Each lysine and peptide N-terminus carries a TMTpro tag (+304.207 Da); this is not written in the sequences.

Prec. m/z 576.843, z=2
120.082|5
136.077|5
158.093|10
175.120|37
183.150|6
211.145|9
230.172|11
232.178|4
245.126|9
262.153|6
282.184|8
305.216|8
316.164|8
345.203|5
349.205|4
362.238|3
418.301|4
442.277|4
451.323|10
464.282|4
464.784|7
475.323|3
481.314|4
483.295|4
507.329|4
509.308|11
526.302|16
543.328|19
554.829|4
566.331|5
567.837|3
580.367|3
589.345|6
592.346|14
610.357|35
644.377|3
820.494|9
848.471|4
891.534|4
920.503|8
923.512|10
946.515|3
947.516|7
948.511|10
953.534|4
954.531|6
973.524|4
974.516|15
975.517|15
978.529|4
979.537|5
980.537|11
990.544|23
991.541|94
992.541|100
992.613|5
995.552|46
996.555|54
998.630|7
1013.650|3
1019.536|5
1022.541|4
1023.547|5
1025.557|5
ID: GFTPLASR, probability 99%
PTMs: only the fixed ones
Monoisotopic mass: 1151.6623 Da
Bond coverage: 6 of 7
From protein: Isoform 2 of CLIP-associating protein 1 (Clasp1, Q80TV8-2)
Residues: 766-773
Peak annotations:
120.082|5 immonium F
136.077|5 unknown
158.093|10 y1-NH3
175.120|37 y1
183.150|6 unknown
211.145|9 unknown
230.172|11 unknown
232.178|4 unknown
245.126|9 y2-NH3
262.153|6 y2
282.184|8 internal PLA
305.216|8 whole tag
316.164|8 y3-NH3
345.203|5 unknown
349.205|4 unknown
362.238|3 b1
418.301|4 unknown
442.277|4 unknown
451.323|10 unknown
464.282|4 unknown
464.784|7 unknown
475.323|3 unknown
481.314|4 a2
483.295|4 unknown
507.329|4 unknown
509.308|11 b2
526.302|16 y5-NH3
543.328|19 y5
554.829|4 unknown
566.331|5 unknown
567.837|3 precursor-H2O^2
580.367|3 unknown
589.345|6 unknown
592.346|14 b3-H2O
610.357|35 b3
644.377|3 y6
820.494|9 b5
848.471|4 unknown
891.534|4 b6
920.503|8 unknown
923.512|10 unknown
946.515|3 unknown
947.516|7 unknown
948.511|10 unknown
953.534|4 unknown
954.531|6 unknown
973.524|4 unknown
974.516|15 unknown
975.517|15 unknown
978.529|4 unknown
979.537|5 unknown
980.537|11 unknown
990.544|23 unknown
991.541|94 unknown
992.541|100 unknown
992.613|5 unknown
995.552|46 unknown
996.555|54 unknown
998.630|7 unknown
1013.650|3 unknown
1019.536|5 unknown
1022.541|4 unknown
1023.547|5 unknown
1025.557|5 unknown

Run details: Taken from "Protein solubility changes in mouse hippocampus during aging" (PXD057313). Sample: Mus musculus. Recorded for this sample: run type: fraction series; material: hippocampus; fraction: 6. Proteolytic enzyme: trypsin. Instrument and fragmentation method: Orbitrap Exploris 480, HCD.